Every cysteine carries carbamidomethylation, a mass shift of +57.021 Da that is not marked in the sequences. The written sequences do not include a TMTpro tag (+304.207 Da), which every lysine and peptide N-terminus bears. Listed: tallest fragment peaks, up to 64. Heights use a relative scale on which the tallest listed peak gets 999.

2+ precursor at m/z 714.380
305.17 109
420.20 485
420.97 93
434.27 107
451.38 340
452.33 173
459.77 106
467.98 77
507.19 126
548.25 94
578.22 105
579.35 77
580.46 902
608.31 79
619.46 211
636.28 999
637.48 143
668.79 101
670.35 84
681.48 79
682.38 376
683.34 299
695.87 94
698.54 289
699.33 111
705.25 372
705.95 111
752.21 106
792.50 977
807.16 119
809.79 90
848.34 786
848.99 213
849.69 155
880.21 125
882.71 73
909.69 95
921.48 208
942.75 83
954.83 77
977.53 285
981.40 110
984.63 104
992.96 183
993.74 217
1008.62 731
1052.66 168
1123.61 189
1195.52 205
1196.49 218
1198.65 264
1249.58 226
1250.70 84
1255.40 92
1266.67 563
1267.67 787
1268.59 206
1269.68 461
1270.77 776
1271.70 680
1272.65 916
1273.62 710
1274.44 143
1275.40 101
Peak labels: [(451.38, "y1 +K"), (580.46, "y2 +E"), (792.50, "y4 +PD"), (921.48, "y5 +E"), (1008.62, "y6 +S"), (420.20, "b1 +D"), (507.19, "b2 +S"), (636.28, "b3 +E"), (848.34, "b5 +PD"), (977.53, "b6 +E"), (608.31, "a3"), (705.25, "parent-H2O(2+)")]
Ranked matches:
1. DSEPDEK, secure, 99%
Elemental formula: C48[13C]14H100N10[15N]4O23
Monoisotopic mass: 1426.7437 Da
Cleavages seen: 5 of 6
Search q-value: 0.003
Neutral mass: 1426.745 Da
Residues the ladder does not order: P4-D5

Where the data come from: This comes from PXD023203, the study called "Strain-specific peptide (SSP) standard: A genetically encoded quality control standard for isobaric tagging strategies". This sample is of Mus musculus origin. Proteins were subjected to digestion with trypsin. MS/MS on Orbitrap Eclipse, fragmentation by CID. Fragment m/z values are accurate only to about 0.5.